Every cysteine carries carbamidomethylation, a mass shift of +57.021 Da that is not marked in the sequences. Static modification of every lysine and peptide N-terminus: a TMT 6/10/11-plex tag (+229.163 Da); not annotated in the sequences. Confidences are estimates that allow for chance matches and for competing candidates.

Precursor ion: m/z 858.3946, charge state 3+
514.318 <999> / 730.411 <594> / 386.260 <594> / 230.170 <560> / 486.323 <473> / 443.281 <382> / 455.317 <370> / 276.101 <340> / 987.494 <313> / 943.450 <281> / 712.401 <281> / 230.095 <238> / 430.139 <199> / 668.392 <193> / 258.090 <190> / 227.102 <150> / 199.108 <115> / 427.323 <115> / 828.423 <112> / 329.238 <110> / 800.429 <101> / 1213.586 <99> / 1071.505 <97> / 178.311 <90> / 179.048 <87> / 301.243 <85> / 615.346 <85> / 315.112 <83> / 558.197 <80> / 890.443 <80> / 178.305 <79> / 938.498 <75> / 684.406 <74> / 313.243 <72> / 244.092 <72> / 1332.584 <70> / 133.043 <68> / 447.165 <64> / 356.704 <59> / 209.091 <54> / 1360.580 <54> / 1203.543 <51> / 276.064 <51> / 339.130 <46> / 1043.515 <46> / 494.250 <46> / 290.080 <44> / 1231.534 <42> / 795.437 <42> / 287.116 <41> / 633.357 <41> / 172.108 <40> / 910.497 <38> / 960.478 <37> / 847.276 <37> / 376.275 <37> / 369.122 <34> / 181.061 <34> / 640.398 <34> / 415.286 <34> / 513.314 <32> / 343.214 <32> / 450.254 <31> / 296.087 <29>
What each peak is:
- b4, 514.32
- y4, 730.41
- b2, 386.26
- whole tag, 230.17
- a4, 486.32
- b3, 443.28
- internal-PK, 455.32
- y2, 276.10
- y6, 987.49
- b8, 943.45
- y4-H2O, 712.40
- internal-PGCD, 430.14
- b6, 668.39
- y2-H2O, 258.09
- internal-EP, 227.10
- internal-EP-CO, 199.11
- internal-PK-CO, 427.32
- b7, 828.42
- b1, 329.24
- a7, 800.43
- y8, 1213.59
- b9, 1071.51
- y1, 179.05
- a1, 301.24
- y3-H2O, 615.35
- internal-PGC, 315.11
- internal-PGCDQ, 558.20
- y5, 890.44
- internal-PEPCPK, 938.50
- internal-DQ, 244.09
- a11, 1332.58
- imm(C(cam)), 133.04
- internal-EP-H2O, 209.09
- b11, 1360.58
- a10, 1203.54
- internal-CD, 276.06
- a9, 1043.52
- y6²⁺, 494.25
- internal-CE, 290.08
- b10, 1231.53
- y3, 633.36
- a6, 640.40
- a3, 415.29
Assignment: VGGAPGCDQCEPEPCPKPC, secure
PTMs: only the fixed ones | Formula: C100[13C]8H171N27[15N]2O35S4 | Mass error: +1.4 ppm | Explained intensity: 87% | Backbone bonds with an ion: 16 of 18 | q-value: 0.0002 | Termini: one end was not made by the enzyme

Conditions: Taxonomy: Mus musculus. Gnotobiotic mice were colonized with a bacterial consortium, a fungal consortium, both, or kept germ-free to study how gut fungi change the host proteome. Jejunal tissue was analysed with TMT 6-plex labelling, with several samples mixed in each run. Experimental condition: material: jejunal tissue. Proteins were subjected to digestion with trypsin. The peptide ions were fragmented by HCD; the mass spectrometer was Orbitrap Fusion Lumos.